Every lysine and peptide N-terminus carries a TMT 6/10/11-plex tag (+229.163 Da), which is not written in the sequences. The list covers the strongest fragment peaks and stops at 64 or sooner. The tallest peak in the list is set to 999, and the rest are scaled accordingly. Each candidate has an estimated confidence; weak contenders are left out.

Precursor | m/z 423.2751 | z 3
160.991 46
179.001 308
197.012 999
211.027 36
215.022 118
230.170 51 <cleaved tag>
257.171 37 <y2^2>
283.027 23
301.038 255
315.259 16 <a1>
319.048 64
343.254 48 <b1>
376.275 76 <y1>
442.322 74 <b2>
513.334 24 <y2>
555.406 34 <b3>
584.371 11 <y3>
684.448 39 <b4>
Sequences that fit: {"IVIEAHK": "firm, 99%"}
Modifications: only the fixed ones
Formula: C53[13C]8H104N12[15N]2O14
Error: -2.4 ppm
Backbone bonds with an ion: 6 of 6
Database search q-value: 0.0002
From protein: Integrator complex subunit 15 (IntS15, Q9VPF9)
Position in protein: 366-372

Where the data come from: The origin of the sample is Drosophila melanogaster. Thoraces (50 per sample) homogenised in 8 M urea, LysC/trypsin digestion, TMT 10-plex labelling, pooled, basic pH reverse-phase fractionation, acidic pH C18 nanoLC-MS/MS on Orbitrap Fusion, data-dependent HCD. Conditions of this sample: run type: fraction series; strain: w1118; material: thorax (skeletal muscle), male; mixed conditions: age 1 week and 8 weeks; fraction: 1. Cleavage enzyme: trypsin. Instrument used: Orbitrap Fusion. Fragmentation used: HCD.